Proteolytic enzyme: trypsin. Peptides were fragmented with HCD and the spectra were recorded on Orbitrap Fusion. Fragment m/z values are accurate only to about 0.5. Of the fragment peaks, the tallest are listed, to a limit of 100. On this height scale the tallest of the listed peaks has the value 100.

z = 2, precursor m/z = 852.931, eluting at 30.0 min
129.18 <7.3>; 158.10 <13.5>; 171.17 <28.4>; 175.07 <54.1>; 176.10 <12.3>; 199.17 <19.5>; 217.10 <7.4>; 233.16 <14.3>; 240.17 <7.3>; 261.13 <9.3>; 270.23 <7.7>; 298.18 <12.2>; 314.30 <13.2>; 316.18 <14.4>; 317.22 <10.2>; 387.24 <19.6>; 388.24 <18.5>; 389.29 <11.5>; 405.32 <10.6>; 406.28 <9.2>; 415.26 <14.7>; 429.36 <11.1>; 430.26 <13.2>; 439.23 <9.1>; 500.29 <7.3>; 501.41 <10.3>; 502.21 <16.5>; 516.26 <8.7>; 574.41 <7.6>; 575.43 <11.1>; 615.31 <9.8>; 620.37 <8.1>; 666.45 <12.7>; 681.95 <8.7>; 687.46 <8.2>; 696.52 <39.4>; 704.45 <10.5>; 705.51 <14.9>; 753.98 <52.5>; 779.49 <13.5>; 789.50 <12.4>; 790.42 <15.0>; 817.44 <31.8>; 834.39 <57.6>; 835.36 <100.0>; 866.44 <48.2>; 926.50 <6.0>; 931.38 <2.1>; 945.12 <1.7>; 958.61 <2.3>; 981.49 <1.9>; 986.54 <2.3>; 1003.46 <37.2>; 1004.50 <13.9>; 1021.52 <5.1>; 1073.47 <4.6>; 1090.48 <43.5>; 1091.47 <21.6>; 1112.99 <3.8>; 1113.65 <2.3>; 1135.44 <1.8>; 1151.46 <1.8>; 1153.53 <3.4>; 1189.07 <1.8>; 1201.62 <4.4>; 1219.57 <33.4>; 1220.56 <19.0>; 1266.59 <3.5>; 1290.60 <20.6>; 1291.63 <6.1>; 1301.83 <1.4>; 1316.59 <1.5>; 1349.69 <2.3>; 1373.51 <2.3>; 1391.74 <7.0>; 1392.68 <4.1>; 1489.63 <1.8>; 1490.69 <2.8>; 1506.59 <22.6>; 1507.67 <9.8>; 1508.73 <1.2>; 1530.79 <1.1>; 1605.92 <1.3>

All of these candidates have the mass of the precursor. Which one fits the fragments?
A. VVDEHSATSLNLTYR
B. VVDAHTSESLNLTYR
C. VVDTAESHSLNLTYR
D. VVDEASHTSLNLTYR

VVDTAESHSLNLTYR, listed as C.

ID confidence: 99%
Peak assignments: 158.10 y1-NH3, 171.17 a2, 175.07 y1, 199.17 b2, 314.30 b3, 387.24 a4, 415.26 b4, 439.23 y3, 502.21 y8²⁺, 615.31 b6, 666.45 y5, 687.46 y12-H2O²⁺, 696.52 y12²⁺, 753.98 y13²⁺, 779.49 y6, 866.44 y7, 926.50 b9, 986.54 y8-NH3, 1003.46 y8, 1004.50 y8 isotope, 1021.52 b10-H2O, 1073.47 y9-NH3, 1090.48 y9, 1091.47 y9 isotope, 1135.44 b11-H2O, 1153.53 b11, 1201.62 y10-H2O, 1219.57 y10, 1220.56 y10 isotope, 1266.59 b12, 1290.60 y11, 1291.63 y11 isotope, 1349.69 b13-H2O, 1373.51 y12-H2O, 1391.74 y12, 1392.68 y12 isotope, 1489.63 y13-NH3, 1506.59 y13, 1507.67 y13 isotope, 1530.79 b14